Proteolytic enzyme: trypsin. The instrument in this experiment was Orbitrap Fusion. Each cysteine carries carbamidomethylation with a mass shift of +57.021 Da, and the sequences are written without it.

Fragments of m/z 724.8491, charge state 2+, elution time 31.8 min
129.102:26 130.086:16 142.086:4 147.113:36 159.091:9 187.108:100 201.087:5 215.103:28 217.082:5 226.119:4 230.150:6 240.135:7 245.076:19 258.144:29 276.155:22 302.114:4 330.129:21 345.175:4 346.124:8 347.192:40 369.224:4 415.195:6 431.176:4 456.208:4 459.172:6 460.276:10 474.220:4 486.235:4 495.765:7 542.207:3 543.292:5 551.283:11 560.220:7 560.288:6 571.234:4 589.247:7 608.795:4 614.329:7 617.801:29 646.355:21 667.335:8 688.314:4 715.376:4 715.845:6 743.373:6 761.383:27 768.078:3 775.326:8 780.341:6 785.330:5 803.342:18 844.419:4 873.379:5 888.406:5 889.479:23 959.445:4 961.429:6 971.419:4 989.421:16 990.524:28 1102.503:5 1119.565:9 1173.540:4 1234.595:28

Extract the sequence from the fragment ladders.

The uncharged mass of the precursor at m/z 724.8491 (2+) is 1447.684 Da.

The y series is read from the C-terminus and starts from water plus a proton (19.018):
y1 147.113: +128.095 = K
y2 276.155: +129.042 = E
y3 347.192: +71.037 = A
y4 460.276: +113.084 = L/I
y5 646.355: +186.079 = W
y6 761.383: +115.028 = D
y7 889.479: +128.096 = K
y8 990.524: +101.045 = T
y9 1119.565: +129.041 = E
y10 1234.595: +115.030 = D
Gap from the last y ion to MH+: 214.10 = a gap, perhaps D + V

Here is the b series, read from the N-terminus and starting from a proton (1.007):
b2 215.103: +214.096 = a gap, perhaps D + V
b3 330.129: +115.026 = D
b4 459.172: +129.043 = E
b5 560.220: +101.048 = T
b6 688.314: +128.094 = K
b7 803.342: +115.028 = D
b8 989.421: +186.079 = W
b9 1102.503: +113.082 = L/I
b10 1173.540: +71.037 = A
From: last b ion; to: whole peptide (MH+ - H2O); difference: 257.14 = a gap, perhaps E + K, or R + T

Partial sequence: [gap 214.096]DETKDWLAEK. Each L may be isoleucine.

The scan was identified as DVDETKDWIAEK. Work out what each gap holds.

DV accounts for the 214.096 gap (calc. 214.095).
Its calculated mass is 1447.683 Da, and the precursor gives 1447.684.

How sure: 0.99
Peaks accounted for: 129.102 = y1-H2O | 130.086 = y1-NH3 | 147.113 = y1 | 159.091 = W immonium | 187.108 = a2 | 201.087 = internal AE | 215.103 = b2 | 217.082 = internal DE-CO | 230.150 = internal TK | 245.076 = internal DE | 258.144 = y2-H2O | 276.155 = y2 | 302.114 = internal DW | 330.129 = b3 | 345.175 = internal TKD | 346.124 = internal DET | 347.192 = y3 | 415.195 = internal DWI | 431.176 = a4 | 459.172 = b4 | 460.276 = y4 | 474.220 = internal DETK | 486.235 = internal DWIA | 495.765 = y8²⁺ | 542.207 = b5-H2O | 543.292 = internal KDWI | 551.283 = y9-H2O²⁺ | 560.220 = b5 | 560.288 = y9²⁺ | 608.795 = y10-H2O²⁺ | 617.801 = y10²⁺ | 646.355 = y5 | 667.335 = y11²⁺ | 688.314 = b6 | 715.845 = prec-H2O²⁺ | 743.373 = y6-H2O | 761.383 = y6 | 785.330 = b7-H2O | 803.342 = b7 | 889.479 = y7 | 961.429 = a8 | 971.419 = b8-H2O | 989.421 = b8 | 990.524 = y8 | 1102.503 = b9 | 1119.565 = y9 | 1173.540 = b10 | 1234.595 = y10